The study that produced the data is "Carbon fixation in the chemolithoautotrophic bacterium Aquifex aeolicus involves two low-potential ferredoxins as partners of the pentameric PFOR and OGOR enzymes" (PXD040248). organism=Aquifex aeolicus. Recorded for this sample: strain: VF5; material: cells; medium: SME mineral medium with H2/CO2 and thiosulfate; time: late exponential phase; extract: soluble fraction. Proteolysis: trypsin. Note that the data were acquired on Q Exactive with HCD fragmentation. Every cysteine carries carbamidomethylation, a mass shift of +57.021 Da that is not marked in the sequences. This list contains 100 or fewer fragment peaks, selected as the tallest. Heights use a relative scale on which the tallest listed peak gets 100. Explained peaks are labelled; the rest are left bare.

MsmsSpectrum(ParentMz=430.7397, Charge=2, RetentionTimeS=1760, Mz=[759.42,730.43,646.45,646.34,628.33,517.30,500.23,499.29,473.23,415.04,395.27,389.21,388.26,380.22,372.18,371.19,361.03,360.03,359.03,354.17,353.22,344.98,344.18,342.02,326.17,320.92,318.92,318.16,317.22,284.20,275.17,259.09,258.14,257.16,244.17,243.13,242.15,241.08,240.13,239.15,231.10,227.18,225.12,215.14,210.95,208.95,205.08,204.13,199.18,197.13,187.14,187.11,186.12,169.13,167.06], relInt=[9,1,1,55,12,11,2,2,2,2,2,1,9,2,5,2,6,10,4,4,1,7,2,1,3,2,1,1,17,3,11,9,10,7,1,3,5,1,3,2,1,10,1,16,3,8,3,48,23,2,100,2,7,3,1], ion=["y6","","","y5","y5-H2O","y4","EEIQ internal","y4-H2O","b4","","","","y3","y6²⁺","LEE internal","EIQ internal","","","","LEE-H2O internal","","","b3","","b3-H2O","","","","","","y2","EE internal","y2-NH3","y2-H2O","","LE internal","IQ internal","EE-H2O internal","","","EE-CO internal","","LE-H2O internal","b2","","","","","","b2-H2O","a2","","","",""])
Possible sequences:
- TLEEIQK	favoured
- TLEEIAGK	outside chance
The fragments do not clearly separate these candidates.
Precursor neutral mass: 859.465 Da